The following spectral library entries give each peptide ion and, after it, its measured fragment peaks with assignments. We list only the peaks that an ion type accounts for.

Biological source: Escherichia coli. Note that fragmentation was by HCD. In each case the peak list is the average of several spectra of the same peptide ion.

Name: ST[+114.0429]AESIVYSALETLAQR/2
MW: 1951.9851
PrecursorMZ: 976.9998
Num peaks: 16
136.077 339 Y immonium
175.120 349 y1
374.218 263 y3
486.262 128 y9-17^2
588.354 239 y5
717.396 227 y6
830.480 304 y7
831.470 187 y7 13C
901.515 238 y8
902.530 158 y8 13C
988.551 658 y9
1151.615 999 y10
1250.683 855 y11
1363.780 127 y12
1450.799 158 y13
1451.824 131 y13 13C
Conf.: 99%